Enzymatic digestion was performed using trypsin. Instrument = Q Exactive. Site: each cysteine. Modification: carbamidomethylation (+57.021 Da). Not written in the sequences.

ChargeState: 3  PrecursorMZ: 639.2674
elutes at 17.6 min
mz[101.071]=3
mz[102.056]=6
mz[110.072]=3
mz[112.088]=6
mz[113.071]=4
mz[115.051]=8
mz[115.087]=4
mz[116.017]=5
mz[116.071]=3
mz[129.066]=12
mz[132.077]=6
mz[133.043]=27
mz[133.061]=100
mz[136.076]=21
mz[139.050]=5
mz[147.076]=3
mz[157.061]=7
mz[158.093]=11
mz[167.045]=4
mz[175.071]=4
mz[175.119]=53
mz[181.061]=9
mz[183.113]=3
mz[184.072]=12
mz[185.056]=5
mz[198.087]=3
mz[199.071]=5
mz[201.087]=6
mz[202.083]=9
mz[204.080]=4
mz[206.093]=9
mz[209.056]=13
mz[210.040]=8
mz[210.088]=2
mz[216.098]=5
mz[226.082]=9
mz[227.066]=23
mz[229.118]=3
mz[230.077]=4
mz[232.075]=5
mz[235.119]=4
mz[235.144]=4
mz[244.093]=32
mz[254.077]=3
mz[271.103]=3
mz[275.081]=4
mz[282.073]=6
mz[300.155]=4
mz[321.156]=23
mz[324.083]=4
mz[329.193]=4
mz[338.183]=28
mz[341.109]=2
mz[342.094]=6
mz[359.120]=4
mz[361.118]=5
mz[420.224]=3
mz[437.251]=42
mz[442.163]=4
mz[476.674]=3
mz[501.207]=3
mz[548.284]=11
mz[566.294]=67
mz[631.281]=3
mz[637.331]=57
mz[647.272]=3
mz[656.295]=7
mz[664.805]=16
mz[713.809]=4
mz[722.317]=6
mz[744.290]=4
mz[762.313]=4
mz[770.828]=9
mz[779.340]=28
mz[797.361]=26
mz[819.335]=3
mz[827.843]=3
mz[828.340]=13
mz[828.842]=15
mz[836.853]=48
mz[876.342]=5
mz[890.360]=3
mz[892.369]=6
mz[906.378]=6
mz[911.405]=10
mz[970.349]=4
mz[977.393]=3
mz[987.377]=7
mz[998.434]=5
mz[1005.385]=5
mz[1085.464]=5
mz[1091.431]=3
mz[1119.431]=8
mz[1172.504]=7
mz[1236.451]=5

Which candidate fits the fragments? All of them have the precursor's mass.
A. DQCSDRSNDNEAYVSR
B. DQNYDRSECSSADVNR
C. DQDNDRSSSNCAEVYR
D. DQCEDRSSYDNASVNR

Select C (DQDNDRSSSNCAEVYR). The number of matched b and y ions is 3 for A, 3 for B, 19 for C and 3 for D.

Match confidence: 0.99
Interpreted peaks: imm. Q (101.071), imm. E (102.056), imm. R-NH3 (112.088), imm. C(cam) (133.043), imm. Y (136.076), internal-SS-CO (147.076), internal-SS-H2O (157.061), y1-NH3 (158.093), internal-SS (175.071), y1 (175.119), internal-SN-H2O (184.072), internal-AE (201.087), internal-SN (202.083), internal-CA-CO (204.080), a2 (216.098), b2-H2O (226.082), b2-NH3 (227.066), internal-EV (229.118), internal-DN (230.077), internal-CA (232.075), b2 (244.093), internal-NC (275.081), internal-AEV (300.155), y2-NH3 (321.156), y2 (338.183), b3-H2O (341.109), b3-NH3 (342.094), b3 (359.120), internal-CAE (361.118), y3-NH3 (420.224), y3 (437.251), internal-DNDR (501.207), y4-H2O (548.284), y4 (566.294), y5 (637.331), y11-NH3²⁺ (656.295), y11²⁺ (664.805), y12-NH3²⁺ (713.809), y12²⁺ (722.317), b6 (744.290), y13-NH3²⁺ (770.828), y13²⁺ (779.340), y6 (797.361), y14-H2O²⁺ (827.843), y14-NH3²⁺ (828.340), y14-NH3²⁺ M+1 (828.842), y14²⁺ (836.853), y15-NH3²⁺ (892.369), y7 (911.405), a9 (977.393), b9-H2O (987.377), y8 (998.434), b9 (1005.385), y9 (1085.464), a10 (1091.431), b10 (1119.431), y10 (1172.504)